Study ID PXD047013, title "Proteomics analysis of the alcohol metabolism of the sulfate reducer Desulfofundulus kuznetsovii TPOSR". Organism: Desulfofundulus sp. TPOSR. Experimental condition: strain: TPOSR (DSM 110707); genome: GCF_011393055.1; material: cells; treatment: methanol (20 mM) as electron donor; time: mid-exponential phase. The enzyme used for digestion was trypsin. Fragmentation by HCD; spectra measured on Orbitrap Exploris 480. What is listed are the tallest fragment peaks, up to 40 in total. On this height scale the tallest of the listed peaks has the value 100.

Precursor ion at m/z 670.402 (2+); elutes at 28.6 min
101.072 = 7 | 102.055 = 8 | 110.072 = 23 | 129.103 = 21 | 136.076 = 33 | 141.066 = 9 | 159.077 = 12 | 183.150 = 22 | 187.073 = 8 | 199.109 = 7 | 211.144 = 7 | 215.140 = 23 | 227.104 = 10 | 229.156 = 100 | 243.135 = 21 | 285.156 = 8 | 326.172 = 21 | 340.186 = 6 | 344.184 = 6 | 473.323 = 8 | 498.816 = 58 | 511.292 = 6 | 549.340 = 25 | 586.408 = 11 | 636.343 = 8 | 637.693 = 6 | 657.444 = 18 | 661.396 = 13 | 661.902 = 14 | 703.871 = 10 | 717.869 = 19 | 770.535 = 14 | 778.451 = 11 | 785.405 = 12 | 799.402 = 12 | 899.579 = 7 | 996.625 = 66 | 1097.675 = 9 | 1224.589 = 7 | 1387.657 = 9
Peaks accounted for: a1 at 102.055; internal TP at 199.109; a2 at 215.140; internal PE at 227.104; b2 at 243.135; b3-18 at 326.172; internal PEL at 340.186; b3 at 344.184; y4 at 473.323; y9^2 at 498.816; y10^2 at 549.340; y5 at 586.408; y6 at 657.444; precursor-18^2 at 661.396; precursor-18^2 iso1 at 661.902; y7 at 770.535; y8 at 899.579; y9 at 996.625; y10 at 1097.675
Peptide: ELTPELALKLGR - 99%
Mods: none
Formula: C60H106N16O18
Precursor neutral mass: 1338.789 Da
Order not shown by the fragments: E1-L2, K9-R12